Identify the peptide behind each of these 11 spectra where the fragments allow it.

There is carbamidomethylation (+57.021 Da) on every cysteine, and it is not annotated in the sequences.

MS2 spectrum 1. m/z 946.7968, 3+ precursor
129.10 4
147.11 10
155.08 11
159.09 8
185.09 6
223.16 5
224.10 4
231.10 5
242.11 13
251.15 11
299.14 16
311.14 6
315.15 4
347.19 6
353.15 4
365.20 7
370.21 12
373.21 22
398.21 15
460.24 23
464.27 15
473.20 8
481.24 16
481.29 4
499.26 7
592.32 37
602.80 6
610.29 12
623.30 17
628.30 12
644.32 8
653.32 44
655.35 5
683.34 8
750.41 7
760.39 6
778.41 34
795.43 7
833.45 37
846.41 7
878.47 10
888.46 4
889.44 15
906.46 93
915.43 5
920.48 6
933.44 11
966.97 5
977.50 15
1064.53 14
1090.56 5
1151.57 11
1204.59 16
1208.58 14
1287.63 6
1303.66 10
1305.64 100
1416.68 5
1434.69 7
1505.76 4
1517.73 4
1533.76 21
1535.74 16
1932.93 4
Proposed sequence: unknown

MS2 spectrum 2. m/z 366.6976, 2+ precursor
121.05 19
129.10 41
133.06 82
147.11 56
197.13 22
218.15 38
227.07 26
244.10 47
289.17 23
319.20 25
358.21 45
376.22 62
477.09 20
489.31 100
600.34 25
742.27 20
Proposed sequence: DQLGTAK (confidence 0.95)
PTMs: none
Source protein: Dynein heavy chain, cytoplasmic (LOC113503403, A0A7E5WLB6)
Location: 565-571
Matched peaks:
  129.10 y1-H2O
  147.11 y1
  218.15 y2
  227.07 b2-NH3
  244.10 b2
  319.20 y3
  358.21 y4-H2O
  376.22 y4
  489.31 y5
  600.34 y6-NH3

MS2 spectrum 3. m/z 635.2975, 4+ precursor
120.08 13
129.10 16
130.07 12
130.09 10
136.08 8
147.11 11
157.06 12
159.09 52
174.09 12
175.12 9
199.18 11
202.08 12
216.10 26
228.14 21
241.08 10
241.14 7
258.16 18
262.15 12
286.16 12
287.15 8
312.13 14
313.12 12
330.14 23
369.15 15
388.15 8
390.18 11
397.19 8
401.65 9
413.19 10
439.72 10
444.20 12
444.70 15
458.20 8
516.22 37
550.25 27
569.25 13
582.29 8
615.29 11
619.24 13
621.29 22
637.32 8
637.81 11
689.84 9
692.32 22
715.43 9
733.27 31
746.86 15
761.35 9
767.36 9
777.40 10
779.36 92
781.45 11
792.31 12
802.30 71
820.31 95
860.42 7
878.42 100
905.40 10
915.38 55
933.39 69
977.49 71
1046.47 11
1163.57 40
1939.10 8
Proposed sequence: unknown

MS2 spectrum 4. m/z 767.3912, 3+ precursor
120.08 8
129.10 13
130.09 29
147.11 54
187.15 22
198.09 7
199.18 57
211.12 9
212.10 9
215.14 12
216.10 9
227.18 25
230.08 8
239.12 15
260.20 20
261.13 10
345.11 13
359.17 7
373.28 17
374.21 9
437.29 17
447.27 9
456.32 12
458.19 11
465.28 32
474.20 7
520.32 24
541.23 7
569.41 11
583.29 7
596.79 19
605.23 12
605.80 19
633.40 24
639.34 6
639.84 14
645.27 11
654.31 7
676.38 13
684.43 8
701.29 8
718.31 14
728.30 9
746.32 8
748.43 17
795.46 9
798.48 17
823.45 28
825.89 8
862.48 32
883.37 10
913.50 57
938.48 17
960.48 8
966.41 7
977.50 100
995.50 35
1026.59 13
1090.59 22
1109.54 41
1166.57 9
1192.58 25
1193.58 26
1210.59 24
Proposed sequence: unknown

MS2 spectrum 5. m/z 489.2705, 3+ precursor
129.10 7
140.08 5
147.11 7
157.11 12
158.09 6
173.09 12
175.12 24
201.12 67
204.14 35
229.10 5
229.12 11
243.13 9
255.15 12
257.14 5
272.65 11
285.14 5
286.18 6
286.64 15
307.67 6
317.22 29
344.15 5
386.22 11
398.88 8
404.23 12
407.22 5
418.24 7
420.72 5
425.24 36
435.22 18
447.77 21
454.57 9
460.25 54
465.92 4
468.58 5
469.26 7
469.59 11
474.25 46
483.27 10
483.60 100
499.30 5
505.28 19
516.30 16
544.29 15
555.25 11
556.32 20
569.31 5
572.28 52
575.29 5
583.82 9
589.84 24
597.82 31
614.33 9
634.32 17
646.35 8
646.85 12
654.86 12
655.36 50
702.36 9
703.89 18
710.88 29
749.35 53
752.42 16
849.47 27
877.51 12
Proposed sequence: none found

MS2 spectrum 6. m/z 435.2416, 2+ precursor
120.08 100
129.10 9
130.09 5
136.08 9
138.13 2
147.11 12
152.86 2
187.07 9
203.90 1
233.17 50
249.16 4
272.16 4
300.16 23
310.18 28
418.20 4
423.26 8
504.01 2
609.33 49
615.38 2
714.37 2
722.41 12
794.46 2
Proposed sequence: FIGELYK (confidence 0.90)
PTMs: none
Source protein: Eukaryotic translation initiation factor 4 gamma 3 isoform X1 (LOC113495640, A0A7E5VPR5)
Location: 1152-1158
Matched peaks:
  120.08 imm(F)
  129.10 y1-H2O
  130.09 y1-NH3
  136.08 imm(Y)
  147.11 y1
  187.07 internal GE
  233.17 a2
  300.16 internal IGE
  310.18 y2
  423.26 y3
  609.33 y5
  722.41 y6

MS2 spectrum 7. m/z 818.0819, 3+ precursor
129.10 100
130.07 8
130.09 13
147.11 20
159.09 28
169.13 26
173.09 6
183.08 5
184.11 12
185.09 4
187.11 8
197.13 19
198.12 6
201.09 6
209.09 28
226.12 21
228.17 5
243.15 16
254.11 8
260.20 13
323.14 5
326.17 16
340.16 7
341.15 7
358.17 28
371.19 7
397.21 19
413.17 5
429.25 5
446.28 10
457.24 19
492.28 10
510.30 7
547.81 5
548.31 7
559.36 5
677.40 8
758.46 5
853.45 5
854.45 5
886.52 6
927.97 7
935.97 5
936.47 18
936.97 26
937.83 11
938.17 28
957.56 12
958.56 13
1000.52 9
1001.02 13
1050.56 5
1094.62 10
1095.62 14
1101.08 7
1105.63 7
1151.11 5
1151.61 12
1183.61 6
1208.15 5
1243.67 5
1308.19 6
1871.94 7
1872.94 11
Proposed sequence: EAETMTVTEQNLSELVGKPTFK (confidence 0.60) / another sequence or form (confidence 0.40)
Matched peaks:
  129.10 y1-H2O
  130.09 y1-NH3
  147.11 y1
  173.09 a2
  183.08 b2-H2O
  201.09 b2
  413.17 b4-H2O
  492.28 y4
  677.40 y6
  758.46 y7-H2O
  1105.63 y10

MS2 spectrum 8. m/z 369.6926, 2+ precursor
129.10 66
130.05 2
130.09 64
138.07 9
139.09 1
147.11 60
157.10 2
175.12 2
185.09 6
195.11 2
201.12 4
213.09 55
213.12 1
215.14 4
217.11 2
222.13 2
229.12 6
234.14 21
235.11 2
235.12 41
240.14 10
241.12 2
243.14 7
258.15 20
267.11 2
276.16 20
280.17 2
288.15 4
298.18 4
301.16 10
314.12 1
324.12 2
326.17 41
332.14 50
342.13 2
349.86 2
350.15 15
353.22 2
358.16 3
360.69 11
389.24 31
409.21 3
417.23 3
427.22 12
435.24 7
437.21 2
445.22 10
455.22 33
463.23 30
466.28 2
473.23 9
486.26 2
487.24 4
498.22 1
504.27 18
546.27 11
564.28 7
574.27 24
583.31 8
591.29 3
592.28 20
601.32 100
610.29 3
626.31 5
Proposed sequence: no reliable match

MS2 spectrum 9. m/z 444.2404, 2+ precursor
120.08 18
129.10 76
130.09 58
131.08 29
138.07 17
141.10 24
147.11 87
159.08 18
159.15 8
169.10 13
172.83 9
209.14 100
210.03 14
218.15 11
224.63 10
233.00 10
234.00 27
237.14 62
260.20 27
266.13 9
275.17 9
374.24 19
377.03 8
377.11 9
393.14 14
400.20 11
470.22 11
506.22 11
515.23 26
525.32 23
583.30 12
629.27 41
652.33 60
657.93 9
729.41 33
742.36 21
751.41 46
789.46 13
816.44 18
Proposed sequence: ASGFGHAIK (confidence 0.80) / another sequence or form (confidence 0.20)
Matched peaks:
  120.08 imm(F)
  129.10 y1-H2O
  130.09 y1-NH3
  131.08 a2
  147.11 y1
  159.08 b2
  260.20 y2
  266.13 internal GHA
  525.32 y5
  729.41 y7
  816.44 y8

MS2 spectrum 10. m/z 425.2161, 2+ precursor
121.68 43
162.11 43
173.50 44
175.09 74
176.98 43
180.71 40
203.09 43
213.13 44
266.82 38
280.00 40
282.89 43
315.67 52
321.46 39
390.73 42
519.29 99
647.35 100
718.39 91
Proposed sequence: MAQESKR (confidence 0.40) / another sequence or form (confidence 0.60)
Matched peaks:
  175.09 a2
  203.09 b2
  315.67 y5-NH3++
  519.29 y4
  647.35 y5
  718.39 y6

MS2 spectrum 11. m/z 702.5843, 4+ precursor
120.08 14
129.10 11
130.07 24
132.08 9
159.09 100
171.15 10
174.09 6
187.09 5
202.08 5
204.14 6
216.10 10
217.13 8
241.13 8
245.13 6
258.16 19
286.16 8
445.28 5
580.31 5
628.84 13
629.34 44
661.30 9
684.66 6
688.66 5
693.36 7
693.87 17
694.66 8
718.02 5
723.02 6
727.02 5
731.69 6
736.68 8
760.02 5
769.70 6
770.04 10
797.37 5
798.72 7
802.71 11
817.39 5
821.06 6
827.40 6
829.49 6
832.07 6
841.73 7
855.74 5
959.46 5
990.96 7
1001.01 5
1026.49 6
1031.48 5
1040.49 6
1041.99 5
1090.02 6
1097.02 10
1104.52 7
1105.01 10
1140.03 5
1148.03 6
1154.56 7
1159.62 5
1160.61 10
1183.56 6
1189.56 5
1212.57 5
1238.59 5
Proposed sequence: unidentified

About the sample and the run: The sample analysed here came from Trichoplusia ni. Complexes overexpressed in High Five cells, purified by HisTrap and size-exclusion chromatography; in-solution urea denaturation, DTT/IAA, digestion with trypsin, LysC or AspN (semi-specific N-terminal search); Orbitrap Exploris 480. Sample conditions: strain: High Five cells; material: purified recombinant human UBR4/KCMF1/CALM1 complex with copurified insect proteins; extract: HisTrap affinity and size-exclusion purification. Proteins were cut into peptides with trypsin. Spectra were recorded on Orbitrap Exploris 480 using HCD fragmentation.